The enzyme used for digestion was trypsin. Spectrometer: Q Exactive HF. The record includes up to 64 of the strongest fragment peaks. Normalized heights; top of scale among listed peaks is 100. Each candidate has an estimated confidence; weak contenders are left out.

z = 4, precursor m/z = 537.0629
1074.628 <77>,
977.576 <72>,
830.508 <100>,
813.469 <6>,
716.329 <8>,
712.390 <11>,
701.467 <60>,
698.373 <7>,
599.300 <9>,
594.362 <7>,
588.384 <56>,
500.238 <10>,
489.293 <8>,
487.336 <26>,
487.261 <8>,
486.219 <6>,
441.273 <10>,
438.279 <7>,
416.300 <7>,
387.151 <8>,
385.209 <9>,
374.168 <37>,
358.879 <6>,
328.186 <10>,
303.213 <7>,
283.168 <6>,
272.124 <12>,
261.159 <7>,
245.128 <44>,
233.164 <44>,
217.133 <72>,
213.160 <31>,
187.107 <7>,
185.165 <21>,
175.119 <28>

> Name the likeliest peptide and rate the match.
IVLDVDGVFLPFELTAIKR
ID confidence: almost certain, 99%

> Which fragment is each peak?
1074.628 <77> y_9,
977.576 <72> y_8,
830.508 <100> y_7,
813.469 <6> none,
716.329 <8> none,
712.390 <11> b_7,
701.467 <60> y_6,
698.373 <7> none,
599.300 <9> none,
594.362 <7> y_10++,
588.384 <56> y_5,
500.238 <10> none,
489.293 <8> y_8++,
487.336 <26> y_4,
487.261 <8> none,
486.219 <6> none,
441.273 <10> b_4,
438.279 <7> none,
416.300 <7> y_3,
387.151 <8> internal DVDG,
385.209 <9> none,
374.168 <37> internal PFE,
358.879 <6> y_9+++,
328.186 <10> internal VLD,
303.213 <7> y_2,
283.168 <6> none,
272.124 <12> internal VDG,
261.159 <7> internal FL,
245.128 <44> internal PF,
233.164 <44> internal FL-CO,
217.133 <72> internal PF-CO,
213.160 <31> b_2,
187.107 <7> none,
185.165 <21> a_2,
175.119 <28> y_1

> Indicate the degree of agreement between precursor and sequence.
Calculated m/z: 537.0634; error: -0.9 ppm.